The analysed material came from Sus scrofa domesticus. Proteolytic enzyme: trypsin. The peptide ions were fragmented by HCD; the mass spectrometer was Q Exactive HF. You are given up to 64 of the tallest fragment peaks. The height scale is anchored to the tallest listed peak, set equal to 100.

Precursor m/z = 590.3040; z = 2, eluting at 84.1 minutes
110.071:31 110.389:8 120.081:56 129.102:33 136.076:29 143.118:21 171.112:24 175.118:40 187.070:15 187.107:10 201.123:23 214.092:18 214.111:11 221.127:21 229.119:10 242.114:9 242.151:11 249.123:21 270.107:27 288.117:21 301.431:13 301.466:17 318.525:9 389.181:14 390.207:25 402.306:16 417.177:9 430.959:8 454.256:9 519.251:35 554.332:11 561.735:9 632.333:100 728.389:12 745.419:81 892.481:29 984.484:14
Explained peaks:
175.118  y1 +R
390.207  y3 +NT
519.251  y4 +E
632.333  y5 +L
745.419  y6 +L
892.481  y7 +F
187.070  b2 +AD
288.117  b3 +T
728.389  y6-NH3
270.107  b3-H2O
417.177  b4-H2O
221.127  internal TF-CO
249.123  internal TF
120.081  imm F
Plausible peptides:
1. ADTFLLENTR - 99%
PTMs: none
Formula: C51H82N14O18
Theoretical neutral mass: 1178.5932 Da
Mass error: +0.3 ppm
Explained intensity: 58%
Bond coverage: 7 of 9
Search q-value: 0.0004